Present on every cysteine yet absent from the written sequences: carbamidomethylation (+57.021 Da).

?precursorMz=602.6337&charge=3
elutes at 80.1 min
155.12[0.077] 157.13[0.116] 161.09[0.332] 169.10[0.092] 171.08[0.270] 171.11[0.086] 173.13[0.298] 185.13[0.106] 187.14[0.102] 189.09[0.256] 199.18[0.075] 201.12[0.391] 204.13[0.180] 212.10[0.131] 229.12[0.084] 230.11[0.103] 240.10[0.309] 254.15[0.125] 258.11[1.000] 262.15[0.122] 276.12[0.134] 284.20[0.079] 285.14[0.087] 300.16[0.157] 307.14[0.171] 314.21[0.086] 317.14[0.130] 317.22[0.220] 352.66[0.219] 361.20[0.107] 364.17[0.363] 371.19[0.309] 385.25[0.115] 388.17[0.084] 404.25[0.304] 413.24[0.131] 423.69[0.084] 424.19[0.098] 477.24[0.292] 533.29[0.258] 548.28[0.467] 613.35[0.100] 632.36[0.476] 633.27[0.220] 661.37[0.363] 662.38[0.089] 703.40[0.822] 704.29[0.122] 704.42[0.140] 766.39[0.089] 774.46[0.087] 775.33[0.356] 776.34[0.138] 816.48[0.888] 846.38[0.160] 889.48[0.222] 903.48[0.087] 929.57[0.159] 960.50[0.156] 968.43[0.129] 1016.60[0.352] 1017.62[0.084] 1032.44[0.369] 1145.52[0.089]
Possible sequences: {"RAEM(+15.99)EAAAADLLALGCK": "confident, 99%"}
Modifications: oxidation on M4
Monoisotopic mass: 1804.8812 Da
Precursor mass error: -1.0 ppm
Explained intensity: 39%
Bonds covered: 11 of 16
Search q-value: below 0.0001
Source protein: hydroxymethylpyrimidine kinase (thiD, Q1LS21)
Position in protein: 156-172
Taxon: Cupriavidus metallidurans
Order not fixed by the main ion series: R1-E5, C16-K17
Labelled peaks: 307.14: y2; 364.17: y3; 477.24: y4; 548.28: y5; 661.37: y6; 774.46: y7; 889.48: y8; 960.50: y9; 633.27: b5; 317.14: b5++; 352.66: b6++; 775.33: b7; 388.17: b7++; 846.38: b8; 423.69: b8++; 1032.44: b10; 1145.52: b11; 258.11: internal AAD; 300.16: internal ADL; 371.19: internal AADL; 413.24: internal ADLL

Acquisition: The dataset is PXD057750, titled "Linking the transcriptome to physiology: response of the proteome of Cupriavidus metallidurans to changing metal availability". Source species: Cupriavidus metallidurans CH34. Experimental condition: medium: Tris-buffered mineral salt medium with sodium gluconate. The proteins had been digested by trypsin. The fragmentation method was HCD, and the measurements were made on Orbitrap Exploris 480.